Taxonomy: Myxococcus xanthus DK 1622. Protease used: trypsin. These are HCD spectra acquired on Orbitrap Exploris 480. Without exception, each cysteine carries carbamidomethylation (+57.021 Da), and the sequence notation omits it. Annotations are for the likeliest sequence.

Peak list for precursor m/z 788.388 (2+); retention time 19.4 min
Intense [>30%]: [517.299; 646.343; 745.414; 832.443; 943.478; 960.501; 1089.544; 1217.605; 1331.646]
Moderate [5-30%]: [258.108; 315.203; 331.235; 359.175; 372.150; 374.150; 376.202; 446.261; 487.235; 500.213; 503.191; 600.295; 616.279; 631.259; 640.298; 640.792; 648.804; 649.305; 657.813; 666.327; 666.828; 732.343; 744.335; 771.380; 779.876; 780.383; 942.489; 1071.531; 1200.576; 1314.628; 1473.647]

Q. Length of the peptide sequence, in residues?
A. Residues: 14.

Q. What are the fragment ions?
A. {"y3 +IAK": 331.235, "y4 +D": 446.261, "y5 +A": 517.299, "y6 +E": 646.343, "y7 +V": 745.414, "y8 +S": 832.443, "y9 +Q": 960.501, "y10 +E": 1089.544, "y11 +Q": 1217.605, "y12 +N": 1331.646, "y12^2": 666.327, "b3 +IMN": 359.175, "b4 +Q": 487.235, "b5 +E": 616.279, "b6 +Q": 744.335, "y9-H2O": 942.489, "y9-NH3": 943.478, "y10-H2O": 1071.531, "y11-NH3": 1200.576, "y11-H2O^2": 600.295, "y12-NH3": 1314.628, "y12-NH3^2": 657.813, "precursor-NH3^2": 779.876, "int. QE": 258.108, "int. NQE": 372.150, "int. MNQ": 374.150, "int. NQEQ": 500.213, "int. MNQE": 503.191, "y12^2 iso1": 666.828, "precursor-NH3^2 iso1": 780.383}

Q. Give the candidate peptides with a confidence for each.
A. IMNQEQSVEADIAK [99%]

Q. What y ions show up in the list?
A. y3, y4, y5, y6, y7, y8, y9, y10, y11 and y12.

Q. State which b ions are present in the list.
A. b3, b4, b5 and b6.

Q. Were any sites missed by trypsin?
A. The peptide contains none.